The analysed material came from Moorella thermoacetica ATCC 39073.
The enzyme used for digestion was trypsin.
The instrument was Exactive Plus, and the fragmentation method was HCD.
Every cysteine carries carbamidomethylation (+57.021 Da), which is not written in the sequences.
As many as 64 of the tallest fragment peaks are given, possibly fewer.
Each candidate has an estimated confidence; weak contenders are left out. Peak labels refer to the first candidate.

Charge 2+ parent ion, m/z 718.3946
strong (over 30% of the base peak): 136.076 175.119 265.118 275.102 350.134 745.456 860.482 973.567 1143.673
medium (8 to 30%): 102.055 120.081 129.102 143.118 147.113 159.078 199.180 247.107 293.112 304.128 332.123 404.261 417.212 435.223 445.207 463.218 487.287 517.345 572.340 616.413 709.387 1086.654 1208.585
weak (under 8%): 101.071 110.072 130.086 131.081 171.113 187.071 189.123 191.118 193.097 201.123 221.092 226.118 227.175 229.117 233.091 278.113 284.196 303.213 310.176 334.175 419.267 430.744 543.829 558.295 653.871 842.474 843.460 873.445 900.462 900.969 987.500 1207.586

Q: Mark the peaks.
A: [(860.482, "y7"), (973.567, "y8"), (265.118, "a2"), (1143.673, "y10"), (350.134, "b3"), (275.102, "b2-H2O"), (136.076, "imm. Y"), (175.119, "y1"), (745.456, "y6"), (709.387, "precursor-H2O^2"), (572.340, "y10^2"), (616.413, "y5"), (517.345, "y4"), (199.180, "LI-CO internal"), (404.261, "y3"), (445.207, "b4-H2O"), (435.223, "a4"), (487.287, "y8^2"), (463.218, "b4"), (332.123, "b3-H2O"), (143.118, "GL-CO internal"), (293.112, "b2"), (102.055, "a1"), (1086.654, "y9"), (284.196, "GLI internal"), (653.871, "y11^2"), (171.113, "GL internal"), (227.175, "LI internal"), (303.213, "y2"), (543.829, "y9^2"), (843.460, "y7-NH3"), (430.744, "y7^2"), (201.123, "ID-CO internal"), (334.175, "YGL internal"), (842.474, "y7-H2O"), (558.295, "b5-H2O"), (193.097, "YG-CO internal"), (221.092, "YG internal"), (229.117, "ID internal")]

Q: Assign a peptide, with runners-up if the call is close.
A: EYGLIDEVITKR, probability 99%

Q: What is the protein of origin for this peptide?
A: ATP-dependent Clp protease proteolytic subunit (clpP, Q2RL31), residues 183 to 194 (shared; other genes: 1).